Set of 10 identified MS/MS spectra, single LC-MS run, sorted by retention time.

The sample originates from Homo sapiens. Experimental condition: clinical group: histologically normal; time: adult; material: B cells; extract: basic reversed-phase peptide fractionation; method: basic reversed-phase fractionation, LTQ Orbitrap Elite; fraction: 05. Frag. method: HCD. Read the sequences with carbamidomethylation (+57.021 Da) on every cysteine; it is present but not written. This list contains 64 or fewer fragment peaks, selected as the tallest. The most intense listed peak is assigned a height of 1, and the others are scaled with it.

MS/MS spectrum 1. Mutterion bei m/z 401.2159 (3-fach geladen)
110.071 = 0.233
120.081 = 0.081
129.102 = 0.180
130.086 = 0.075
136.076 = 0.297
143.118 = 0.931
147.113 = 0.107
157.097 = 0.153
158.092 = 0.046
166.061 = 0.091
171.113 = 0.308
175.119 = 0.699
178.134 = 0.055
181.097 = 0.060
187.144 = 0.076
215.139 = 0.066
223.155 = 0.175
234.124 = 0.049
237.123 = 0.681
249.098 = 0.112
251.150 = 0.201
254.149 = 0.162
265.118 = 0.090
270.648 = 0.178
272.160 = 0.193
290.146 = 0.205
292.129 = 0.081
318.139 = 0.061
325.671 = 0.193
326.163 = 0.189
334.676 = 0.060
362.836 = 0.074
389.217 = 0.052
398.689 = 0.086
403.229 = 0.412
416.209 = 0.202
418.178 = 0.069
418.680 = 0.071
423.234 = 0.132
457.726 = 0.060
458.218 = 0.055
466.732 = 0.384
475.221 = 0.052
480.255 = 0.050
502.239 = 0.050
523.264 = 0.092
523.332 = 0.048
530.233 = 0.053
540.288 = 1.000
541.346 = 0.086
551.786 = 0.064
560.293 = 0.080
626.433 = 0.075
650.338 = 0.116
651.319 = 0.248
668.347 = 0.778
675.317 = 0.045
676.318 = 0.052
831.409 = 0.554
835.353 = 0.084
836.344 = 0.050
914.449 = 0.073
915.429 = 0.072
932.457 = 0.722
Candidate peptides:
  VGITYQHIDR - 99%
Formula: C53H84N16O16 | Theoretical neutral mass: 1200.6251 Da | Bond coverage: 9 of 9 | Order not shown by the fragments: none
Annotation:
m/z 110.071: immonium H
m/z 129.102: a(2)
m/z 136.076: immonium Y
m/z 143.118: internal-GI-CO
m/z 157.097: b(2)
m/z 158.092: y(1)-NH3
m/z 171.113: internal-GI
m/z 175.119: y(1)
m/z 187.144: internal-IT-CO
m/z 215.139: internal-IT
m/z 223.155: internal-HI-CO
m/z 237.123: internal-TY-CO
m/z 251.150: internal-HI
m/z 254.149: internal-GIT-H2O
m/z 265.118: internal-TY
m/z 270.648: y(4)++
m/z 272.160: internal-GIT
m/z 290.146: y(2)
m/z 292.129: internal-YQ
m/z 325.671: y(5)-H2O++
m/z 326.163: y(5)-NH3++
m/z 334.676: y(5)++
m/z 403.229: y(3)
m/z 416.209: y(6)++
m/z 457.726: y(7)-H2O++
m/z 458.218: y(7)-NH3++
m/z 466.732: y(7)++
m/z 523.264: y(4)-NH3
m/z 530.233: internal-TYQH
m/z 540.288: y(4)
m/z 551.786: y(9)++
m/z 650.338: y(5)-H2O
m/z 651.319: y(5)-NH3
m/z 668.347: y(5)
m/z 831.409: y(6)
m/z 914.449: y(7)-H2O
m/z 915.429: y(7)-NH3
m/z 932.457: y(7)

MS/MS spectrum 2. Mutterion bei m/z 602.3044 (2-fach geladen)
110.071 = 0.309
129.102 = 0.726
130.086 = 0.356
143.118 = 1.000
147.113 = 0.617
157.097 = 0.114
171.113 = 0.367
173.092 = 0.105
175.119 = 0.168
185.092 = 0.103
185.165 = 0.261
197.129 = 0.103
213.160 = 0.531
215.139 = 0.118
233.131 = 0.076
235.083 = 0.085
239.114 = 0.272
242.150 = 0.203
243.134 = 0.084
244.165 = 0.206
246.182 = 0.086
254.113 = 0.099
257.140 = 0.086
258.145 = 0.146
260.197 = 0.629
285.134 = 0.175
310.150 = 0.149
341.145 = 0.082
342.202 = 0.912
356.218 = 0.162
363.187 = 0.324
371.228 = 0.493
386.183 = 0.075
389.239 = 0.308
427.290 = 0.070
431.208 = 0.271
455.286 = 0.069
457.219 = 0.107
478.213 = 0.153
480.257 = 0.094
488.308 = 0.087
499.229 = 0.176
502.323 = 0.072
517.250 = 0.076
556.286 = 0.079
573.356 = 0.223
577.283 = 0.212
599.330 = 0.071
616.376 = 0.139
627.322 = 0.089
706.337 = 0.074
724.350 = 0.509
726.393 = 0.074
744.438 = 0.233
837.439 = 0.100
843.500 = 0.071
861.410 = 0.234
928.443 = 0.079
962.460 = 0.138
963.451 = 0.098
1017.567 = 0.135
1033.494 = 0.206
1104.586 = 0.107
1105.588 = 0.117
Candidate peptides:
  GIATHFVDSEK - 99%
Formula: C53H82N14O18 | Theoretical neutral mass: 1202.5932 Da | Bond coverage: 9 of 10 | Order not shown by the fragments: G1-I2
Annotation:
m/z 110.071: immonium H
m/z 129.102: y(1)-H2O
m/z 130.086: y(1)-NH3
m/z 143.118: a(2)
m/z 147.113: y(1)
m/z 171.113: b(2)
m/z 173.092: internal-AT
m/z 239.114: internal-TH
m/z 242.150: b(3)
m/z 257.140: internal-HF-CO
m/z 258.145: y(2)-H2O
m/z 285.134: internal-HF
m/z 310.150: internal-ATH
m/z 363.187: y(3)
m/z 386.183: internal-THF
m/z 431.208: y(7)++
m/z 457.219: internal-ATHF
m/z 478.213: y(4)
m/z 480.257: b(5)
m/z 499.229: internal-HFVD
m/z 517.250: y(9)++
m/z 577.283: y(5)
m/z 599.330: a(6)
m/z 627.322: b(6)
m/z 706.337: y(6)-H2O
m/z 724.350: y(6)
m/z 726.393: b(7)
m/z 861.410: y(7)
m/z 928.443: b(9)
m/z 962.460: y(8)
m/z 1033.494: y(9)

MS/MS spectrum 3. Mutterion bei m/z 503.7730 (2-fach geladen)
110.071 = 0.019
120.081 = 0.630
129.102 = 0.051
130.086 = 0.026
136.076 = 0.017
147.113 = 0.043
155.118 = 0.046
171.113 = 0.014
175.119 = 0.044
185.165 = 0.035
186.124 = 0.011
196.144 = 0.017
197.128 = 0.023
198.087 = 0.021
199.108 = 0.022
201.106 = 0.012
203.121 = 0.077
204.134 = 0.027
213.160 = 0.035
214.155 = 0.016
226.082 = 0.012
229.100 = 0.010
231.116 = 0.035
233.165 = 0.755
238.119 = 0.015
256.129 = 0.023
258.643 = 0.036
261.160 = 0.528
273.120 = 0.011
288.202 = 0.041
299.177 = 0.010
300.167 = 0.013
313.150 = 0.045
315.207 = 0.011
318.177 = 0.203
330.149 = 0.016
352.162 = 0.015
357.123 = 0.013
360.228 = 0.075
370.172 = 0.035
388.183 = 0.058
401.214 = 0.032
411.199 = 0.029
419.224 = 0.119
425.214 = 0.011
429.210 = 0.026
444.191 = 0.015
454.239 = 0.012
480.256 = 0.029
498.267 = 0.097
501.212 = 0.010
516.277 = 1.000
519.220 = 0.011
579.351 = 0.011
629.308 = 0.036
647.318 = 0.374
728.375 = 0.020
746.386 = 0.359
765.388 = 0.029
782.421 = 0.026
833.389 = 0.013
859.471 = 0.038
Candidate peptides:
  FLVMPTGGGK - 99%
Formula: C46H75N11O12S | Theoretical neutral mass: 1005.5317 Da | Bond coverage: 9 of 9 | Order not shown by the fragments: none
Annotation:
m/z 120.081: immonium F
m/z 129.102: y(1)-H2O
m/z 130.086: y(1)-NH3
m/z 147.113: y(1)
m/z 171.113: internal-PT-CO
m/z 185.165: internal-LV-CO
m/z 186.124: y(2)-H2O
m/z 199.108: internal-PT
m/z 201.106: internal-MP-CO
m/z 203.121: internal-VM-CO
m/z 204.134: y(2)
m/z 213.160: internal-LV
m/z 229.100: internal-MP
m/z 231.116: internal-VM
m/z 233.165: a(2)
m/z 238.119: internal-PTG-H2O
m/z 256.129: internal-PTG
m/z 258.643: y(6)++
m/z 261.160: b(2)
m/z 273.120: internal-TGGG
m/z 300.167: y(4)-H2O
m/z 313.150: internal-PTGG
m/z 318.177: y(4)
m/z 330.149: internal-MPT
m/z 360.228: b(3)
m/z 370.172: internal-PTGGG
m/z 401.214: y(5)-H2O
m/z 419.224: y(5)
m/z 498.267: y(6)-H2O
m/z 516.277: y(6)
m/z 629.308: y(7)-H2O
m/z 647.318: y(7)
m/z 728.375: b(7)-H2O
m/z 746.386: b(7)
m/z 859.471: y(9)

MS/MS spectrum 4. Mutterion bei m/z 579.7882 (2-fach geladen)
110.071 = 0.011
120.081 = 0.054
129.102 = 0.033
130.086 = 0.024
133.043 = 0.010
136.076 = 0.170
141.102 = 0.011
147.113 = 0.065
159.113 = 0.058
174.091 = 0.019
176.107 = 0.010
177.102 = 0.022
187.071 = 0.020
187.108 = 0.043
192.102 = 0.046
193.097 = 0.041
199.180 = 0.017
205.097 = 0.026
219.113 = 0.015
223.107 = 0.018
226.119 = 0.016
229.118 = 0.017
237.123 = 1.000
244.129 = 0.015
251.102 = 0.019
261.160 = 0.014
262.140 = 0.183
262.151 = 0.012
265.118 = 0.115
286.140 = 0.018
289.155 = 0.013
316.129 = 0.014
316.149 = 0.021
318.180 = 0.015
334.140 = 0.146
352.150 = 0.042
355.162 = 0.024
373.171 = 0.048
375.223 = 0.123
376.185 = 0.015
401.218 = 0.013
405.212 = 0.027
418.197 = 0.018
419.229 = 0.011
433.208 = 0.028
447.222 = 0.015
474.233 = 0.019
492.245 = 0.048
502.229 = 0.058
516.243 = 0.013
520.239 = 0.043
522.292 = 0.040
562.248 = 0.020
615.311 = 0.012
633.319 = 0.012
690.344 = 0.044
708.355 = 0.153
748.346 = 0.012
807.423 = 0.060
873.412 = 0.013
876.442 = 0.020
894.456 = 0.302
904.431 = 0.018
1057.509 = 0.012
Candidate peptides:
  TYSVEGFIDK - 99%
Formula: C53H79N11O18 | Theoretical neutral mass: 1157.5605 Da | Bond coverage: 7 of 9 | Order not shown by the fragments: T1-Y2, E5-G6
Annotation:
m/z 120.081: immonium F
m/z 129.102: y(1)-H2O
m/z 130.086: y(1)-NH3
m/z 136.076: immonium Y
m/z 147.113: y(1)
m/z 159.113: internal-SV-CO
m/z 177.102: internal-GF-CO
m/z 187.071: internal-EG
m/z 187.108: internal-SV
m/z 205.097: internal-GF
m/z 223.107: internal-YS-CO
m/z 229.118: internal-VE
m/z 237.123: a(2)
m/z 244.129: y(2)-H2O
m/z 251.102: internal-YS
m/z 261.160: internal-FI
m/z 262.140: y(2)
m/z 265.118: b(2)
m/z 286.140: internal-VEG
m/z 316.149: internal-SVE
m/z 318.180: internal-GFI
m/z 334.140: b(3)-H2O
m/z 352.150: b(3)
m/z 373.171: internal-SVEG
m/z 375.223: y(3)
m/z 376.185: internal-FID
m/z 433.208: b(4)-H2O
m/z 447.222: internal-EGFI
m/z 522.292: y(4)
m/z 562.248: b(5)-H2O
m/z 690.344: y(6)-H2O
m/z 708.355: y(6)
m/z 807.423: y(7)
m/z 876.442: y(8)-H2O
m/z 894.456: y(8)

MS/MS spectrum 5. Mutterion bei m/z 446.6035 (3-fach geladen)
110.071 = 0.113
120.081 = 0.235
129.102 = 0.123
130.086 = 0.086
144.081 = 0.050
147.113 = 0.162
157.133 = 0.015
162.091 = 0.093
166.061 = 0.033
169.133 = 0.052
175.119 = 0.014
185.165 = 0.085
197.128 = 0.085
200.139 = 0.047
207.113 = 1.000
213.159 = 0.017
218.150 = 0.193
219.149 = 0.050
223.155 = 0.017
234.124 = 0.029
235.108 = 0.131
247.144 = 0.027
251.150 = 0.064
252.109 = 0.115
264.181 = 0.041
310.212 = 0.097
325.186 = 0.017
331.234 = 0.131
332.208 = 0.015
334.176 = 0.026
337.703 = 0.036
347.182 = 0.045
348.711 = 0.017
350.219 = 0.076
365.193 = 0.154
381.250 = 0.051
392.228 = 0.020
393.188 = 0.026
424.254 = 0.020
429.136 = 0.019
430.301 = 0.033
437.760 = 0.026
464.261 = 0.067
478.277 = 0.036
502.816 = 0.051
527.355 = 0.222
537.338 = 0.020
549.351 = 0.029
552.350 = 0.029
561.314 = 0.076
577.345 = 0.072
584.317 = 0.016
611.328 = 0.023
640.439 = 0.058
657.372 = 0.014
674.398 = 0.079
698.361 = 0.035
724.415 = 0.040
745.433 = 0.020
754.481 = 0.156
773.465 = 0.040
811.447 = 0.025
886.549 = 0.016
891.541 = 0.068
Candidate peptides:
  SFVIHNLPVLAK - 99%
Formula: C64H104N16O15 | Theoretical neutral mass: 1336.7867 Da | Bond coverage: 10 of 11 | Order not shown by the fragments: S1-F2
Annotation:
m/z 110.071: immonium H
m/z 120.081: immonium F
m/z 129.102: y(1)-H2O
m/z 130.086: y(1)-NH3
m/z 147.113: y(1)
m/z 169.133: internal-PV-CO
m/z 185.165: internal-VI-CO
m/z 197.128: internal-PV
m/z 200.139: y(2)-H2O
m/z 207.113: a(2)
m/z 213.159: internal-VI
m/z 218.150: y(2)
m/z 219.149: internal-FV-CO
m/z 223.155: internal-IH-CO
m/z 235.108: b(2)
m/z 247.144: internal-FV
m/z 251.150: internal-IH
m/z 252.109: internal-HN
m/z 264.181: y(5)++
m/z 310.212: internal-LPV
m/z 325.186: internal-NLP
m/z 331.234: y(3)
m/z 334.176: b(3)
m/z 350.219: internal-VIH
m/z 365.193: internal-IHN
m/z 381.250: internal-PVLA
m/z 424.254: internal-NLPV
m/z 430.301: y(4)
m/z 437.760: y(8)-NH3++
m/z 464.261: internal-VIHN
m/z 478.277: internal-IHNL
m/z 502.816: y(9)++
m/z 527.355: y(5)
m/z 552.350: y(10)++
m/z 584.317: b(5)
m/z 640.439: y(6)
m/z 698.361: b(6)
m/z 754.481: y(7)
m/z 811.447: b(7)
m/z 891.541: y(8)

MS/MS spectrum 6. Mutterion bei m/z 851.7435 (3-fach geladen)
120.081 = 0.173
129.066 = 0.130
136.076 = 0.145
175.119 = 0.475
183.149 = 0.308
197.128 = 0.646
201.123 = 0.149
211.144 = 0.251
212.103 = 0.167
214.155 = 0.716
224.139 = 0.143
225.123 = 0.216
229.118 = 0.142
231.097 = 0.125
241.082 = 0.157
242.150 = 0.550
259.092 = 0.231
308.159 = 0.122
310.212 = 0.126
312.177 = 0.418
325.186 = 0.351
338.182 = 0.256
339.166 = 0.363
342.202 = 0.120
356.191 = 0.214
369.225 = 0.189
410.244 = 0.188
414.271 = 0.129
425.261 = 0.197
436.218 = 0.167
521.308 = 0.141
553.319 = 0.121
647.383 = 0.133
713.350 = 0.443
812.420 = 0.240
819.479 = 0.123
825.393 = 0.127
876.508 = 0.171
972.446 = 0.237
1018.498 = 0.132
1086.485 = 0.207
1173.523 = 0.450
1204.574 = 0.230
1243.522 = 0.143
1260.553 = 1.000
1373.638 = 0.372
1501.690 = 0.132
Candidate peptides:
  QLNPLVEEEQLSSNCVCQIHR - 99%
Formula: C105H173N33O37S2 | Theoretical neutral mass: 2552.2112 Da | Bond coverage: 14 of 20 | Order not shown by the fragments: Q1-L2, P4-E9
Annotation:
m/z 175.119: y(1)
m/z 183.149: internal-PL-CO
m/z 201.123: internal-LS
m/z 211.144: internal-PL
m/z 212.103: internal-NP
m/z 214.155: a(2)
m/z 224.139: b(2)-H2O
m/z 225.123: b(2)-NH3
m/z 229.118: internal-VE
m/z 231.097: internal-EE-CO
m/z 241.082: internal-EE-H2O
m/z 242.150: b(2)
m/z 259.092: internal-EE
m/z 310.212: internal-PLV
m/z 312.177: y(2)
m/z 325.186: internal-LNP
m/z 338.182: b(3)-H2O
m/z 339.166: b(3)-NH3
m/z 342.202: internal-LVE
m/z 356.191: b(3)
m/z 425.261: y(3)
m/z 436.218: b(4)-NH3
m/z 553.319: y(4)
m/z 647.383: b(6)-H2O
m/z 713.350: y(5)
m/z 812.420: y(6)
m/z 972.446: y(7)
m/z 1086.485: y(8)
m/z 1173.523: y(9)
m/z 1204.574: y(20)-NH3++
m/z 1243.522: y(10)-NH3
m/z 1260.553: y(10)
m/z 1373.638: y(11)
m/z 1501.690: y(12)

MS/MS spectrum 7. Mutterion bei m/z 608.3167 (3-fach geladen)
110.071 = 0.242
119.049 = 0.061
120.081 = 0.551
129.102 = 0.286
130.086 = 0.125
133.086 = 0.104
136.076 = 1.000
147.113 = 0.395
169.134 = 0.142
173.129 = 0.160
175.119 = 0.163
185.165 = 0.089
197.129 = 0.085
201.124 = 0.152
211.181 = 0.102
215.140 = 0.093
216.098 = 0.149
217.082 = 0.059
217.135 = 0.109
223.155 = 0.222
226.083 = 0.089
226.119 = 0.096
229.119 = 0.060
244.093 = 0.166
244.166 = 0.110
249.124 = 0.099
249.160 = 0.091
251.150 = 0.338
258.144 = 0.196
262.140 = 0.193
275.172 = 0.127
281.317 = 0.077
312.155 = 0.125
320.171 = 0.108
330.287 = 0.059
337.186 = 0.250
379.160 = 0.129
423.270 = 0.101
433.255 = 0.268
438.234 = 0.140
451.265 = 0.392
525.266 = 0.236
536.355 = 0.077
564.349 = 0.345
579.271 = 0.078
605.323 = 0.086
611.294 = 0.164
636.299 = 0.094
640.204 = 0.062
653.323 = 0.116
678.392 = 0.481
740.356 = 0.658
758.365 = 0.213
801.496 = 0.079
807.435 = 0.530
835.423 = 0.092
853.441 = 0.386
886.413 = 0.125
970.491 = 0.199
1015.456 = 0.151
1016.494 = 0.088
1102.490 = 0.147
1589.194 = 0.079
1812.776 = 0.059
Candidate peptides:
  HLSIINEYLSQSYQK - 99%
Formula: C82H127N21O26 | Theoretical neutral mass: 1821.9261 Da | Bond coverage: 12 of 14 | Order not shown by the fragments: H1-L2, S3-I4
Annotation:
m/z 110.071: immonium H
m/z 129.102: y(1)-H2O
m/z 130.086: y(1)-NH3
m/z 136.076: immonium Y
m/z 147.113: y(1)
m/z 173.129: internal-LS-CO
m/z 201.124: internal-LS
m/z 216.098: internal-SQ
m/z 223.155: a(2)
m/z 226.083: internal-NE-H2O
m/z 244.093: internal-NE
m/z 251.150: b(2)
m/z 258.144: y(2)-NH3
m/z 275.172: y(2)
m/z 320.171: b(3)-H2O
m/z 379.160: internal-QSY
m/z 423.270: a(4)
m/z 433.255: b(4)-H2O
m/z 438.234: y(3)
m/z 451.265: b(4)
m/z 525.266: y(4)
m/z 536.355: a(5)
m/z 564.349: b(5)
m/z 636.299: y(5)-NH3
m/z 653.323: y(5)
m/z 678.392: b(6)
m/z 740.356: y(6)
m/z 807.435: b(7)
m/z 835.423: y(7)-H2O
m/z 853.441: y(7)
m/z 970.491: b(8)
m/z 1016.494: y(8)

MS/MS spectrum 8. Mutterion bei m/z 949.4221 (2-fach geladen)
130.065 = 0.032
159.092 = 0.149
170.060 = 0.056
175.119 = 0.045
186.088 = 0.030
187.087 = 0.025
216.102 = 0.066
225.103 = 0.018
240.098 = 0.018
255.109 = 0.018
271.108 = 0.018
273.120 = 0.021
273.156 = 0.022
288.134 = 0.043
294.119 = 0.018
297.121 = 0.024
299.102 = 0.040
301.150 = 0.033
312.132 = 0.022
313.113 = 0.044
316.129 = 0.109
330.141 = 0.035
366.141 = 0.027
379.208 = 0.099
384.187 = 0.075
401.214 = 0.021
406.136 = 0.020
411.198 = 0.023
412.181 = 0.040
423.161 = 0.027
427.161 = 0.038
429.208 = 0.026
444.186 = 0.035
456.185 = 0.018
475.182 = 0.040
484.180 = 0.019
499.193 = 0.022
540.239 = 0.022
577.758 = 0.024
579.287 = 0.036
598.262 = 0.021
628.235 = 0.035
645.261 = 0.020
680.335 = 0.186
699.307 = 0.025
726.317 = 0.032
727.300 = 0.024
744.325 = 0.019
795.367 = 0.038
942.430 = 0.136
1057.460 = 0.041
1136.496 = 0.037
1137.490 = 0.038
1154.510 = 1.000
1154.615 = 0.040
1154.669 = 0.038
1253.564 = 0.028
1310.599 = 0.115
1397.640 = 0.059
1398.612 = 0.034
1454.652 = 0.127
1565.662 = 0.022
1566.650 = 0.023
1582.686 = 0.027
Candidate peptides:
  WEQGSGVPDFDTAEGFR - 99%
Formula: C84H116N22O29 | Theoretical neutral mass: 1896.8279 Da | Bond coverage: 13 of 16 | Order not shown by the fragments: W1-E2, A13-E14, G15-F16
Annotation:
m/z 159.092: immonium W
m/z 175.119: y(1)
m/z 186.088: internal-QG
m/z 255.109: internal-QGS-H2O
m/z 273.120: internal-QGS
m/z 288.134: a(2)
m/z 301.150: internal-GSGV
m/z 316.129: b(2)
m/z 330.141: internal-QGSG
m/z 379.208: y(3)
m/z 427.161: b(3)-NH3
m/z 444.186: b(3)
m/z 475.182: internal-PDFD
m/z 484.180: b(4)-NH3
m/z 577.758: y(10)++
m/z 579.287: y(5)
m/z 628.235: b(6)-NH3
m/z 645.261: b(6)
m/z 680.335: y(6)
m/z 726.317: b(7)-H2O
m/z 727.300: b(7)-NH3
m/z 744.325: b(7)
m/z 795.367: y(7)
m/z 942.430: y(8)
m/z 1057.460: y(9)
m/z 1136.496: y(10)-H2O
m/z 1137.490: y(10)-NH3
m/z 1154.510: y(10)
m/z 1310.599: y(12)
m/z 1397.640: y(13)
m/z 1454.652: y(14)

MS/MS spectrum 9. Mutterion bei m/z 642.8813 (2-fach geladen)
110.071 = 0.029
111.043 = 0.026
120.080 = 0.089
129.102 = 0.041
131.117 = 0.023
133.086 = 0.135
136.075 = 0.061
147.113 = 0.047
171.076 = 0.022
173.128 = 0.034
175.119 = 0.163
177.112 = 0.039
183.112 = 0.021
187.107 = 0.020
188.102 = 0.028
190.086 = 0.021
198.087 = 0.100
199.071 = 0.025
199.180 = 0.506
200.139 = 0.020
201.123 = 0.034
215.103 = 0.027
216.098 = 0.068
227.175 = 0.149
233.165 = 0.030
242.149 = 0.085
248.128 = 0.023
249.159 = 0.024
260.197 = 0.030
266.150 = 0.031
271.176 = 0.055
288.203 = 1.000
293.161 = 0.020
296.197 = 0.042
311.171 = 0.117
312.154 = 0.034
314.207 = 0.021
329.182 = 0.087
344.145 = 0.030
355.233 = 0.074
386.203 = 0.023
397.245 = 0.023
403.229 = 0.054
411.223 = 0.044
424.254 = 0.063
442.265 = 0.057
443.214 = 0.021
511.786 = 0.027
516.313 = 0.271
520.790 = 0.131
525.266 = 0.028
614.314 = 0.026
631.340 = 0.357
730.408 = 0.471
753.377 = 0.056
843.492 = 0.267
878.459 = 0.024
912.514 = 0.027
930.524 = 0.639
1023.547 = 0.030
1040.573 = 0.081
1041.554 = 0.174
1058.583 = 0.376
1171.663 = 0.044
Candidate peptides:
  LLQSLVDLDIR - 99%
Formula: C57H101N15O18 | Theoretical neutral mass: 1283.7449 Da | Bond coverage: 10 of 10 | Order not shown by the fragments: none
Annotation:
m/z 173.128: internal-SL-CO
m/z 175.119: y(1)
m/z 183.112: internal-SL-H2O
m/z 187.107: internal-VD-CO
m/z 188.102: internal-QS-CO
m/z 198.087: internal-QS-H2O
m/z 199.180: a(2)
m/z 201.123: internal-SL
m/z 215.103: internal-VD
m/z 216.098: internal-QS
m/z 227.175: b(2)
m/z 242.149: internal-LQ
m/z 271.176: y(2)-NH3
m/z 288.203: y(2)
m/z 311.171: internal-LQS-H2O
m/z 329.182: internal-LQS
m/z 344.145: internal-DLD
m/z 355.233: b(3)
m/z 386.203: y(3)-NH3
m/z 403.229: y(3)
m/z 424.254: b(4)-H2O
m/z 442.265: b(4)
m/z 443.214: internal-VDLD
m/z 516.313: y(4)
m/z 520.790: y(9)-H2O++
m/z 614.314: y(5)-NH3
m/z 631.340: y(5)
m/z 730.408: y(6)
m/z 843.492: y(7)
m/z 912.514: y(8)-H2O
m/z 930.524: y(8)
m/z 1040.573: y(9)-H2O
m/z 1041.554: y(9)-NH3
m/z 1058.583: y(9)
m/z 1171.663: y(10)

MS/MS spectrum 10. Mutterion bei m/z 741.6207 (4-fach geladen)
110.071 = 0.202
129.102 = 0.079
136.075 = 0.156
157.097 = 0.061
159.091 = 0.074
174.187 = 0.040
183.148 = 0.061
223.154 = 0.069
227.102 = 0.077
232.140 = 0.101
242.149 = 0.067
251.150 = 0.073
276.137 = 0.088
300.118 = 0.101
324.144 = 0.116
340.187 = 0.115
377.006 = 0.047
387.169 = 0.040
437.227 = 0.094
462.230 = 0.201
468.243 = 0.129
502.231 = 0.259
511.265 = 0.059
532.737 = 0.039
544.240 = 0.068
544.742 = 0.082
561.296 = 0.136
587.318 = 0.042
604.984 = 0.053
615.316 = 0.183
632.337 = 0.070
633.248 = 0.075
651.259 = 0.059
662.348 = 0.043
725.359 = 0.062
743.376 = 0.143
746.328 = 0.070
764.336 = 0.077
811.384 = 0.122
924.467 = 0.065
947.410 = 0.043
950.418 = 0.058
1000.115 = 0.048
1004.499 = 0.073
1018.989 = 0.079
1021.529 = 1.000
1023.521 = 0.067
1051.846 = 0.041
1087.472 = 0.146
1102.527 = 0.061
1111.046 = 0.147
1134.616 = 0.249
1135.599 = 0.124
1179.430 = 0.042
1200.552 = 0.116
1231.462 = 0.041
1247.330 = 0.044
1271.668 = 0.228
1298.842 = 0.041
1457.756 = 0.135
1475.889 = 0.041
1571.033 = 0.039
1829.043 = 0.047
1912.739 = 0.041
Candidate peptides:
  M(ox)KPEIQPSDTSYLWHIPLSYVTEGR - 99%
Formula: C134H203N33O41S | Theoretical neutral mass: 2962.4535 Da | Bond coverage: 14 of 24 | Order not shown by the fragments: M1-K2, P3-E4, P7-S8, D9-L13, S19-Y20, T22-E23, G24-R25
Annotation:
m/z 110.071: immonium H
m/z 136.075: immonium Y
m/z 159.091: immonium W
m/z 223.154: internal-HI-CO
m/z 227.102: internal-PE
m/z 232.140: y(2)
m/z 242.149: internal-IQ
m/z 251.150: internal-HI
m/z 276.137: b(2)
m/z 300.118: internal-PSD
m/z 324.144: internal-WH
m/z 340.187: internal-PEI
m/z 437.227: internal-LWH
m/z 462.230: y(4)
m/z 468.243: internal-PEIQ
m/z 502.231: b(4)
m/z 511.265: y(9)++
m/z 561.296: y(5)
m/z 587.318: a(5)
m/z 615.316: b(5)
m/z 651.259: internal-PSDTSY
m/z 725.359: b(6)-H2O
m/z 743.376: b(6)
m/z 811.384: y(7)
m/z 924.467: y(8)
m/z 1004.499: y(9)-NH3
m/z 1018.989: y(17)++
m/z 1021.529: y(9)
m/z 1102.527: y(19)-NH3++
m/z 1111.046: y(19)++
m/z 1134.616: y(10)
m/z 1271.668: y(11)
m/z 1457.756: y(12)